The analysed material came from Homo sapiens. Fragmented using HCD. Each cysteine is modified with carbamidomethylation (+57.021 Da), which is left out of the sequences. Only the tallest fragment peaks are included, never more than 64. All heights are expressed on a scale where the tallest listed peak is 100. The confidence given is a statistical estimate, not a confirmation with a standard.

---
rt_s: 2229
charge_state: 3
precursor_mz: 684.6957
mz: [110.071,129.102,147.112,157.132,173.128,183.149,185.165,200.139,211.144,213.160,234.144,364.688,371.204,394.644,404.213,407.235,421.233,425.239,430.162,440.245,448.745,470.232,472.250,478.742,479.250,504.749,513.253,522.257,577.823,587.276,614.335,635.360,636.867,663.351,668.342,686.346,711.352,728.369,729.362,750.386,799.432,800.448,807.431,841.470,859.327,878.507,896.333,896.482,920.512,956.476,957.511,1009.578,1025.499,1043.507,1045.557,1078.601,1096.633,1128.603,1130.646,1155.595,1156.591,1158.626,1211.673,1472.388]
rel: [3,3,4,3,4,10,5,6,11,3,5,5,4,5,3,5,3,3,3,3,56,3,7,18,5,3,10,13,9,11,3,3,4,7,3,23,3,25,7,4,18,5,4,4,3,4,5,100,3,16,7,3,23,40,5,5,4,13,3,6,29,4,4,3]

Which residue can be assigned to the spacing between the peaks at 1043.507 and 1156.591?
It works out to 113.084, which fits leucine or isoleucine (L/I) (residue mass 113.084).

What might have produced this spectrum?
NLRETNLDSLPLVDTHSK
Assignment confidence: 99%
Lower-ranked matches: nothing close

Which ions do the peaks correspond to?
110.071 -> imm. H, 129.102 -> y1-H2O, 147.112 -> y1, 183.149 -> int(LP-CO), 185.165 -> int(LV-CO), 200.139 -> a2, 211.144 -> int(LP), 213.160 -> int(LV), 234.144 -> y2, 364.688 -> b6++, 371.204 -> y3, 421.233 -> b7++, 425.239 -> int(PLVD), 448.745 -> y8++, 470.232 -> b8-NH3++, 472.250 -> y4, 478.742 -> b8++, 513.253 -> b9-H2O++, 522.257 -> b9++, 587.276 -> y5, 668.342 -> y6-H2O, 686.346 -> y6, 711.352 -> b6-NH3, 728.369 -> b6, 799.432 -> y7, 896.482 -> y8, 956.476 -> b8, 1009.578 -> y9, 1025.499 -> b9-H2O, 1043.507 -> b9, 1078.601 -> y10-H2O, 1128.603 -> a10, 1156.591 -> b10

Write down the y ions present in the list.
y1, y2, y3, y4, y5, y6, y7, y8 and y9.

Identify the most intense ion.
Ion y8 is the peak at m/z 896.482: the last 8 residues (PLVDTHSK), charge 1+.

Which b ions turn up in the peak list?
b6, b7, b8, b9 and b10.